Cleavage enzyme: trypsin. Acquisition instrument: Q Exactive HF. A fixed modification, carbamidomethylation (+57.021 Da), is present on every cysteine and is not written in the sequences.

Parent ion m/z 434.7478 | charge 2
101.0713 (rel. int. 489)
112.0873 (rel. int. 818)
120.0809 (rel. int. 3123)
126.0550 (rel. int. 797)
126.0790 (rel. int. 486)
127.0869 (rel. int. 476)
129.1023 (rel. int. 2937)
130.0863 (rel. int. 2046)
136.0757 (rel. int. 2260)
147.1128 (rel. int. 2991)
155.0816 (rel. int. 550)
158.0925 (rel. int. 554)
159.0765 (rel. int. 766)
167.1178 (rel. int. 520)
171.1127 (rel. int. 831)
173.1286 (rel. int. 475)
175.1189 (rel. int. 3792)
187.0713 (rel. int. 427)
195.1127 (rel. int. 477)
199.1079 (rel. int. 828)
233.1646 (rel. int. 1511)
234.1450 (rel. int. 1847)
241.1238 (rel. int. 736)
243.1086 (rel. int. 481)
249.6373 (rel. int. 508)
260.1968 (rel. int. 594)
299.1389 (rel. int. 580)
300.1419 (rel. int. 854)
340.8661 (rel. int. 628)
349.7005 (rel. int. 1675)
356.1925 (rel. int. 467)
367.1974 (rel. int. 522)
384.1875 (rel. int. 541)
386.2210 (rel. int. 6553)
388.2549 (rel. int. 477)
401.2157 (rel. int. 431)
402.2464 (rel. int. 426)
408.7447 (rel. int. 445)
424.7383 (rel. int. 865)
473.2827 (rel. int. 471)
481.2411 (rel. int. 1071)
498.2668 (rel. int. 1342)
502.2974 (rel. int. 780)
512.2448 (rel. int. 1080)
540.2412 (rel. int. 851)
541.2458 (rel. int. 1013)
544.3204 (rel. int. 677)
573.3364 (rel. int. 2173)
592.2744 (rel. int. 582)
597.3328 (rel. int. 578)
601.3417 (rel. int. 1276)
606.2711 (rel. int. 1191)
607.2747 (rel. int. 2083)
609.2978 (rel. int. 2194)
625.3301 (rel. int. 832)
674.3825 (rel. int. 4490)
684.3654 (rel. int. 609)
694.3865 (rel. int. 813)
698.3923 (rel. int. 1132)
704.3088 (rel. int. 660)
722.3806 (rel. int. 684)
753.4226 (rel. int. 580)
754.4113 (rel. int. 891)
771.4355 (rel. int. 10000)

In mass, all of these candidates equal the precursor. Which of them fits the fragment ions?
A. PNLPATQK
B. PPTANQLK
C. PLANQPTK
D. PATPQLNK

Option: B; peptide: PPTANQLK.

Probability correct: 99%
Explained peaks: 147.1128 is y1 +K; 260.1968 is y2 +L; 388.2549 is y3 +Q; 502.2974 is y4 +N; 573.3364 is y5 +A; 674.3825 is y6 +T; 771.4355 is y7 +P; 386.2210 is y7++; 195.1127 is b2 +PP; 367.1974 is b4 +TA; 481.2411 is b5 +N; 609.2978 is b6 +Q; 722.3806 is b7 +L; 129.1023 is y1-H2O; 130.0863 is y1-NH3; 753.4226 is y7-H2O; 754.4113 is y7-NH3; 592.2744 is b6-NH3; 167.1178 is a2; 694.3865 is a7; 171.1127 is PT-CO internal; 199.1079 is PT internal; 243.1086 is NQ internal; 356.1925 is NQL internal; 384.1875 is PTAN internal; 512.2448 is PTANQ internal; 625.3301 is PTANQL internal; 101.0713 is immonium Q